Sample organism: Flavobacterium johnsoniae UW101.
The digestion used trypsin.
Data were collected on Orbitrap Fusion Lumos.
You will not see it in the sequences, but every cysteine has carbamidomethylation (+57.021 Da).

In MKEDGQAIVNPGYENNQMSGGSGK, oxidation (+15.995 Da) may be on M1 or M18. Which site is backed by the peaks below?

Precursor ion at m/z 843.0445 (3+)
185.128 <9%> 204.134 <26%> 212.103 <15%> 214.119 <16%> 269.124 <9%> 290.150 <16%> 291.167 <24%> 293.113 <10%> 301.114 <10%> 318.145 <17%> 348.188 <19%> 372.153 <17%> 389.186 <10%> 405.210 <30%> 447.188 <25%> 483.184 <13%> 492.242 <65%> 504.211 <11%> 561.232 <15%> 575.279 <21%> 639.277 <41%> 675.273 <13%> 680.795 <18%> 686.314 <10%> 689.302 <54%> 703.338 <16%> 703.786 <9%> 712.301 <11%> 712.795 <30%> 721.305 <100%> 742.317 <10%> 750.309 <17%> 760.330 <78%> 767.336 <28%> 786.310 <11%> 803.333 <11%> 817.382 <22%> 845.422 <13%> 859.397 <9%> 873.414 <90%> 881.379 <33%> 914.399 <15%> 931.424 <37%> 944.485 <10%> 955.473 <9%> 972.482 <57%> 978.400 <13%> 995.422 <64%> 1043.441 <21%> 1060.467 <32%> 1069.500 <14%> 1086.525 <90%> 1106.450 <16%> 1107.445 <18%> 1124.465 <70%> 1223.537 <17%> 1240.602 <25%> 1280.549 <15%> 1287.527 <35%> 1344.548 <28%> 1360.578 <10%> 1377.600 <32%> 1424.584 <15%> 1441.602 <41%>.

The modification is on M18: MKEDGQAIVNPGYENNQM[Oxidation]SGGSGK. It is M18, and not M1, that fits y14(2+) at 721.305, b8 at 873.414 and b10 at 1086.525.

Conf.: 99%
Fragment assignments:
- 204.134: y2
- 291.167: y3
- 348.188: y4
- 405.210: y5
- 492.242: y6
- 639.277: y7
- 767.336: y8
- 881.379: y9
- 995.422: y10
- 1124.465: y11
- 1287.527: y12
- 1344.548: y13
- 1441.602: y14
- 721.305: y14(2+)
- 389.186: b3
- 504.211: b4
- 561.232: b5
- 760.330: b7
- 873.414: b8
- 972.482: b9
- 1086.525: b10
- 1240.602: b12
- 575.279: y7-64
- 703.338: y8-64
- 750.309: y8-17
- 817.382: y9-64
- 931.424: y10-64
- 978.400: y10-17
- 1060.467: y11-64
- 1106.450: y11-18
- 1107.445: y11-17
- 1223.537: y12-64
- 1280.549: y13-64
- 1377.600: y14-64
- 1424.584: y14-17
- 689.302: y14-64(2+)
- 712.301: y14-18(2+)
- 712.795: y14-17(2+)
- 742.317: b7-18
- 1069.500: b10-17
- 845.422: a8
- 944.485: a9
- 185.128: int. AI
- 212.103: int. NP
- 214.119: int. VN
- 269.124: int. NPG
- 293.113: int. YE
- 301.114: int. DGQ
- 318.145: int. PGY
- 372.153: int. DGQA
- 447.188: int. PGYE
- 675.273: int. PGYENN